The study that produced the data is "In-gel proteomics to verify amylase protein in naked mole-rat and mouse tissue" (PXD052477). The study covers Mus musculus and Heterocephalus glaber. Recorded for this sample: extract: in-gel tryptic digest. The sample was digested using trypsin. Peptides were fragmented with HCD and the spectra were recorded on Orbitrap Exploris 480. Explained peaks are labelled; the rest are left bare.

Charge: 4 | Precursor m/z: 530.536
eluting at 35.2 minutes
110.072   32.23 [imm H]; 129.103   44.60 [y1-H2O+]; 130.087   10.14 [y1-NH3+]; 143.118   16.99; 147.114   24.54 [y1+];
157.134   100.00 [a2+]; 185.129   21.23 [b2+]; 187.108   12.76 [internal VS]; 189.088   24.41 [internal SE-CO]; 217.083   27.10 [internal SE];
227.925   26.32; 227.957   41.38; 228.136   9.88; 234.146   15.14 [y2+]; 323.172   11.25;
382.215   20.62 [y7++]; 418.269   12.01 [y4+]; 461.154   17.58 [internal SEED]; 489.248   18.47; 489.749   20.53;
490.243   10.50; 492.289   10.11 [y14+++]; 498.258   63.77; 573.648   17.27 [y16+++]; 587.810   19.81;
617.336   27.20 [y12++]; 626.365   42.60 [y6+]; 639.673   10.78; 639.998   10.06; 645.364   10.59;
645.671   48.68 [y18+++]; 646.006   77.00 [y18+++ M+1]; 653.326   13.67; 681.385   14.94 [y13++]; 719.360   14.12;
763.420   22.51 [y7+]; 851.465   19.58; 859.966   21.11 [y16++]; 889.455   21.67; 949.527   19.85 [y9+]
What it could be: {"ALSEEDLKNAVSVHHALASK": 0.99}
Molecular formula: C91H151N27O31
Calculated monoisotopic mass: 2118.1069 Da
Intensity explained: 66%
Bond coverage: 11 of 19
Protein match: PH and SEC7 domain-containing protein 3 isoform X1 (Psd3, A0AAX6PCU4)
Species: Heterocephalus glaber
Neutral mass: 2118.115 Da